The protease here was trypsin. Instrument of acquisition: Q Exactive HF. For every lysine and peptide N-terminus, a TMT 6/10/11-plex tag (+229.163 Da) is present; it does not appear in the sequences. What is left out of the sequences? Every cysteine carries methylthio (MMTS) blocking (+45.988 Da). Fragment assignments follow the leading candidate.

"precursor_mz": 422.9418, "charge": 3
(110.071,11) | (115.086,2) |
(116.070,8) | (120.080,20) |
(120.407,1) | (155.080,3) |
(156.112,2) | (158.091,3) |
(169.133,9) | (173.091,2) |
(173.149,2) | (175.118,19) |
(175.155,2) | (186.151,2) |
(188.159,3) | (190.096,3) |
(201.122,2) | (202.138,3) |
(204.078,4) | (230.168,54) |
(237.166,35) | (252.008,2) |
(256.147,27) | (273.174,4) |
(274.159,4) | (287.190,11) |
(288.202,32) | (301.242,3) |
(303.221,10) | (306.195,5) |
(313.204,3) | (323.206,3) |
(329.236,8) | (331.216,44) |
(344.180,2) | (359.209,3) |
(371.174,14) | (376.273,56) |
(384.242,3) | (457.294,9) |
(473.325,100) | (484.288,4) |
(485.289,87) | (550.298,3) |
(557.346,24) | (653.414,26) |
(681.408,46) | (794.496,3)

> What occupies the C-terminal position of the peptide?
Lysine, i.e. K.

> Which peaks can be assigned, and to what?
155.08 int PG, 230.17 whole tag, 237.17 y2++, 303.22 a1, 331.22 b1, 376.27 y1, 457.29 a3, 473.33 y2, 485.29 b3, 653.41 a5, 681.41 b5, 794.50 b6

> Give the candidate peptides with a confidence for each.
TPGPVLPK [fairly confident, 95%]